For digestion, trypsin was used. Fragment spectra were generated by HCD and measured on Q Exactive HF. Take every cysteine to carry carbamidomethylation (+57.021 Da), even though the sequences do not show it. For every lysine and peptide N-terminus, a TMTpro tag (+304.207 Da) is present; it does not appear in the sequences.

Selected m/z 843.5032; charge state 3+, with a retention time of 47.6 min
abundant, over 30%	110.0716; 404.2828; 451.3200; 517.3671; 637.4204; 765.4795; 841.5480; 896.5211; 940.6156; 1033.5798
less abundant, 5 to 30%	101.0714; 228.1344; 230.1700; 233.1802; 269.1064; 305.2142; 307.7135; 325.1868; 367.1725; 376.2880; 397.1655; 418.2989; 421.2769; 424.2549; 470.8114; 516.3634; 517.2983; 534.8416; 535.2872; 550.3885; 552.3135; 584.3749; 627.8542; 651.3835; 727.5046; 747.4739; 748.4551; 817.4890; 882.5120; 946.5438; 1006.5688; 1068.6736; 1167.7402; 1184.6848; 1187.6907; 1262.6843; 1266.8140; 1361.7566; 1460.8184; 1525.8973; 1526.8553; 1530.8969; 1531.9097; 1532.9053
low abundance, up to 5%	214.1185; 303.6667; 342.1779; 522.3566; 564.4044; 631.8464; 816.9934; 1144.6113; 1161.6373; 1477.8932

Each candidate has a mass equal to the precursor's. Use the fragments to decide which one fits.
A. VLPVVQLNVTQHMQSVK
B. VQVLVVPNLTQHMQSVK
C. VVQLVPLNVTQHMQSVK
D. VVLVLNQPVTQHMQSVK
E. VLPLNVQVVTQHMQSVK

Answer E: VLPLNVQVVTQHMQSVK. In terms of matched b and y ions, the counts are 20 for A, 15 for B, 18 for C, 17 for D and 24 for E.

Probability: 99%
Ion assignments:
* 101.0714 = immonium Q
* 110.0716 = immonium H
* 214.1185 = int. NV
* 228.1344 = int. LN
* 269.1064 = int. HM
* 305.2142 = whole tag
* 325.1868 = int. PLN
* 342.1779 = int. NVQ
* 367.1725 = int. TQH
* 376.2880 = a1
* 397.1655 = int. QHM
* 404.2828 = b1
* 424.2549 = int. PLNV
* 451.3200 = y1
* 517.2983 = y6²⁺
* 517.3671 = b2
* 550.3885 = y2
* 552.3135 = int. PLNVQ
* 631.8464 = y8²⁺
* 637.4204 = y3
* 651.3835 = int. PLNVQV
* 727.5046 = b4
* 747.4739 = y4-H2O
* 748.4551 = y4-NH3
* 765.4795 = y4
* 816.9934 = b12²⁺
* 817.4890 = b12²⁺ M+1
* 841.5480 = b5
* 882.5120 = b13²⁺
* 896.5211 = y5
* 940.6156 = b6
* 946.5438 = b14²⁺
* 1006.5688 = y15²⁺
* 1033.5798 = y6
* 1068.6736 = b7
* 1144.6113 = y7-NH3
* 1161.6373 = y7
* 1167.7402 = b8
* 1262.6843 = y8
* 1266.8140 = b9
* 1361.7566 = y9
* 1460.8184 = y10